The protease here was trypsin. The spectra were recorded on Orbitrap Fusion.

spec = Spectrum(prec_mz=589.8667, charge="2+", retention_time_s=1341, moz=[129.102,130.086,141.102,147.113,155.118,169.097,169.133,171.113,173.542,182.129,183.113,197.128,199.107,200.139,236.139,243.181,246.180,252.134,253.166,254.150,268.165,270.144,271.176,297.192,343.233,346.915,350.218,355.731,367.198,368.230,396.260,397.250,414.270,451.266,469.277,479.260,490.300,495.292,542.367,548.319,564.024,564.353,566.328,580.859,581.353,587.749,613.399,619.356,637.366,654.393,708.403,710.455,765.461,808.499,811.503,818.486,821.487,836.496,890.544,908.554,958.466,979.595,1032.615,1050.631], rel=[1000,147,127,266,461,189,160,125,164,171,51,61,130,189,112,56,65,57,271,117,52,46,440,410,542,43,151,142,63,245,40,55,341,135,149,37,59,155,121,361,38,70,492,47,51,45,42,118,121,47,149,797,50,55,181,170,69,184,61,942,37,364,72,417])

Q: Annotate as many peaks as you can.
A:
147.113  y1
414.270  y4
542.367  y5
613.399  y6
710.455  y7
355.731  y7(2+)
811.503  y8
908.554  y9
979.595  y10
490.300  y10(2+)
1050.631  y11
200.139  b2
271.176  b3
368.230  b4
469.277  b5
566.328  b6
637.366  b7
765.461  b8
1032.615  b11
129.102  y1-H2O
130.086  y1-NH3
297.192  y3-H2O
396.260  y4-H2O
890.544  y9-H2O
182.129  b2-H2O
183.113  b2-NH3
253.166  b3-H2O
254.150  b3-NH3
350.218  b4-H2O
451.266  b5-H2O
548.319  b6-H2O
619.356  b7-H2O
243.181  a3
580.859  precursor-H2O(2+)
581.353  precursor-NH3(2+)
141.102  int. AP-CO
169.097  int. AP
169.133  int. VP-CO
171.113  int. PT-CO
197.128  int. VP
199.107  int. PT
252.134  int. APT-H2O
268.165  int. VPA
270.144  int. APT
367.198  int. APTP
495.292  int. PTPAK
564.353  int. PAKVPA

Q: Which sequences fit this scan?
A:
1. KAAPTPAKVPAK	0.98